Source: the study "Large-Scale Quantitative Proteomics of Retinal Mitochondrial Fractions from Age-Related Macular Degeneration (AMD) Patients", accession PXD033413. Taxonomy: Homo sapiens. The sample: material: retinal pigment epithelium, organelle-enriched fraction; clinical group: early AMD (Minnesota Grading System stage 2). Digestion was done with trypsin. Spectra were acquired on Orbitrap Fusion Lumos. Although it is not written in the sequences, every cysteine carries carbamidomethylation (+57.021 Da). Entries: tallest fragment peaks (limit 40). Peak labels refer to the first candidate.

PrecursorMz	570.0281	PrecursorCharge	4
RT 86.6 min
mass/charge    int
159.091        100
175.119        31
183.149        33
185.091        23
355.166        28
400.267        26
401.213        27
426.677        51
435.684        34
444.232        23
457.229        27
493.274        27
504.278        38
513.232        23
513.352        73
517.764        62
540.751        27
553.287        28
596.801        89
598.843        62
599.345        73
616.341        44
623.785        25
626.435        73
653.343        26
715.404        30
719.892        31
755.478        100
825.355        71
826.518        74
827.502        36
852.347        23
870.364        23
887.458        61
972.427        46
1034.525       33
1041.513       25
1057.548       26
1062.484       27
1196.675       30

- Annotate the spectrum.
  175.119 y1 +R, 401.213 y3 +PE, 616.341 y5 +SK, 715.404 y6 +V, 887.458 y8 +GD, 444.232 y8 2+, 1034.525 y9 +F, 517.764 y9 2+, 553.287 y10 2+ +A, 596.801 y11 2+ +S, 653.343 y12 2+ +L, 825.355 b7, 972.427 b8 +F

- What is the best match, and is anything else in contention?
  {"ILHDDCAFLSAFGDVSKPER": "99%"}

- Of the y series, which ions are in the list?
  y1, y3, y5, y6, y8, y9, y10, y11 and y12.

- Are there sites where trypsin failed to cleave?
  None were missed.

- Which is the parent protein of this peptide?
  Endoplasmic reticulum resident protein 44 (ERP44, Q9BS26), residues 184 to 203.